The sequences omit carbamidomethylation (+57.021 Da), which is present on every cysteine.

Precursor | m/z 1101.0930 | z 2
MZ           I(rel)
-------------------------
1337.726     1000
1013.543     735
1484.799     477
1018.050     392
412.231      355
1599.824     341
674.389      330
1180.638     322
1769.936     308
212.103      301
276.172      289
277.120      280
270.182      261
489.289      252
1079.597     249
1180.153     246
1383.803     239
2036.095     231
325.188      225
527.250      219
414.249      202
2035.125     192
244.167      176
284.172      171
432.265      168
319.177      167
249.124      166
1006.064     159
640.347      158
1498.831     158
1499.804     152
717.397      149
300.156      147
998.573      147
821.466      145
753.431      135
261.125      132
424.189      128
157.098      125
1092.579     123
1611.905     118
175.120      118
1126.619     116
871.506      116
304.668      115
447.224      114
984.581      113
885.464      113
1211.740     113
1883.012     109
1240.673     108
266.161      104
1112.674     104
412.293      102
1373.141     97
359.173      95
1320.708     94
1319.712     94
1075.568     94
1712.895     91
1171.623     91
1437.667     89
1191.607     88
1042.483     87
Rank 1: (carb)-FKLGLDFPNLPYLIDGAHK [0.75] or FK(carb)LGLDFPNLPYLIDGAHK [0.10]
Precursor neutral mass: 2200.171 Da
Peaks accounted for under the best match: internal PN at 212.10; internal PY at 261.13; y2-H2O at 266.16; y2 at 284.17; b2 at 319.18; internal PNL at 325.19; internal FPN at 359.17; y4 at 412.23; internal KLGL at 412.29; b3-H2O at 414.25; b3 at 432.27; b4 at 489.29; y5 at 527.25; y6 at 640.35; b6 at 717.40; y7 at 753.43; y16^2+ at 885.46; y18^2+ at 1006.06; y9 at 1013.54; b9 at 1075.57; precursor-NH3^2+ at 1092.58; y10 at 1126.62; b10-NH3 at 1171.62; y11 at 1240.67; y12-H2O at 1319.71; y12-NH3 at 1320.71; y12 at 1337.73; y13 at 1484.80; y14 at 1599.82; y15 at 1712.90; y16 at 1769.94; y17 at 1883.01

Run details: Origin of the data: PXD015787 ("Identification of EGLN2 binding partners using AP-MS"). organism=Homo sapiens. Conditions of this sample: material: cell lysate GST pull-down; extract: GST affinity purification, tryptic peptides. Cleaved with trypsin. The fragmentation method was HCD, and the measurements were made on Q Exactive.